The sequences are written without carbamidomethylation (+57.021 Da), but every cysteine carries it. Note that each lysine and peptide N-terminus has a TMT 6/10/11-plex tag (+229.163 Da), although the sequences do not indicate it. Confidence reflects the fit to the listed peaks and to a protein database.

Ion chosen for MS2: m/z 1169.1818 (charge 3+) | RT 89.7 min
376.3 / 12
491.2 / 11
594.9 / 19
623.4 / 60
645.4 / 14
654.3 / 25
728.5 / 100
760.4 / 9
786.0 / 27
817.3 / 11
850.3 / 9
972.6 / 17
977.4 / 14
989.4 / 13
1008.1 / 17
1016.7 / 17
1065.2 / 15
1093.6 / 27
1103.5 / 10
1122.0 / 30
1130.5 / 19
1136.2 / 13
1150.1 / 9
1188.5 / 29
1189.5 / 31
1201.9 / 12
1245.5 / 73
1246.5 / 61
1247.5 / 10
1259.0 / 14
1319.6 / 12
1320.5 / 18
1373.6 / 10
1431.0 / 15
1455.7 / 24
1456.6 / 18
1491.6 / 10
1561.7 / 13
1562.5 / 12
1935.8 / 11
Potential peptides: {"GDSGVDTQNSEGN(deam)ADEEDPLGPNCYYDK": "85%", "GDSGVDTQN(deam)SEGNADEEDPLGPNCYYDK": "5%"}
Theoretical neutral mass: 3504.5153 Da
Precursor mass error: +2.4 ppm
From protein: Protein LSM14 homolog A (LSM14A, Q8ND56)
Position in protein: 338-365
Observed mass: 3504.524 Da
Peak labels (top candidate): y10++ 728.5 | y8 1245.5 | y8 isotope 1246.5 | y8++ 623.4 | b20-H2O++ 1122.0 | y7 1188.5 | y11++ 786.0 | y3 654.3 | y10 1455.7 | y7++ 594.9 | y10 isotope 1456.6 | y15++ 1008.1 | y14++ 972.6 | y16++ or b19-H2O++ 1065.2 | y23++ 1431.0 | b5 645.4 | y20++ 1259.0 | y5 977.4 | b8 989.4 | b11 1319.6 | y19++ 1201.9 | y1 376.3 | b17 1935.8 | y2 491.2 | y4 817.3 | b9 1103.5 | y22++ 1373.6 | b13 1491.6 | b6 760.4 | y12++ 850.3

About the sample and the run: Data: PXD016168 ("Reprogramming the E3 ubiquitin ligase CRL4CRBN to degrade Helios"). The sample was prepared from Homo sapiens. Recorded for this sample: run type: fraction series; strain: Jurkat; material: cells; health: T-cell acute lymphoblastic leukemia cell line; time: 4 hours; tmt channels: vehicle (DMSO) x3, ALV1 1 µM, ALV2 1 µM; fraction: 1. The digest was prepared with trypsin. Acquired on Orbitrap Fusion Lumos with CID. The fragment scans are low resolution (about ±0.5 m/z).